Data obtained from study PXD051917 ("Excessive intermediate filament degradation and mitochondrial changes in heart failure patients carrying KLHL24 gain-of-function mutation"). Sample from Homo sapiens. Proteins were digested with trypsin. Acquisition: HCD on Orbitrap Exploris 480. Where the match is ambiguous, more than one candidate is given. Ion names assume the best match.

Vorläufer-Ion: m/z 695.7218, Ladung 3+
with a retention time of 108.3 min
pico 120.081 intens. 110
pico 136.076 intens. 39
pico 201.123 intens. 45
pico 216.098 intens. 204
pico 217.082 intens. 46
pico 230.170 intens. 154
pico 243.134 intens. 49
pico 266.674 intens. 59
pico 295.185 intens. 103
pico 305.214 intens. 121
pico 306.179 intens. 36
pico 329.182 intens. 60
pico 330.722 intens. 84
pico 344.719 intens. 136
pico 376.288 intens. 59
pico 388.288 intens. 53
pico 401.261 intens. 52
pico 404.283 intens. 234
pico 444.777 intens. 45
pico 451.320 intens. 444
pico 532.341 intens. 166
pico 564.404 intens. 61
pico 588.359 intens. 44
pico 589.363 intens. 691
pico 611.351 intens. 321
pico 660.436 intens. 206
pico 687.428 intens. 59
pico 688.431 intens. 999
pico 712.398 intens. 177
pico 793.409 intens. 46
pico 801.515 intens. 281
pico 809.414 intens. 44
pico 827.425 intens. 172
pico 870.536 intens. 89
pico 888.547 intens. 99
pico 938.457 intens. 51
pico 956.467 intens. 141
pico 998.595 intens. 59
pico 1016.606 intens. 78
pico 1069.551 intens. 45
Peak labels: {"451.320": "y1 +K(+304.21)", "611.351": "y2 +C(+57.02)", "306.179": "y2^2", "712.398": "y3 +T", "827.425": "y4 +D", "956.467": "y5 +E", "1069.551": "y6 +L", "404.283": "b1 +(+304.21)-V", "532.341": "b2 +Q", "589.363": "b3 +G", "688.431": "b4 +V", "801.515": "b5 +I", "888.547": "b6 +S", "1016.606": "b7 +Q", "809.414": "y4-H2O", "938.457": "y5-H2O", "870.536": "b6-H2O", "998.595": "b7-H2O", "376.288": "a1", "660.436": "a4", "201.123": "int. IS", "216.098": "int. SQ", "217.082": "int. DT", "243.134": "int. LE", "329.182": "int. ISQ", "305.214": "whole tag"}
Interpretation: (+304.21)-VQGVISQLEDTC(+57.02)K(+304.21) (99%)
Formula: C77[13C]14H155N19[15N]4O29S
Theoretical neutral mass: 2084.1433 Da
Explained intensity: 82%
Cleavages seen: 12 of 12
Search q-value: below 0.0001
From protein: Tripartite motif-containing protein 55 (TRIM55, Q9BYV6)
Residues: 186-198
Species: Homo sapiens
Measured neutral mass: 2084.144 Da
Residues whose order the peaks leave open: none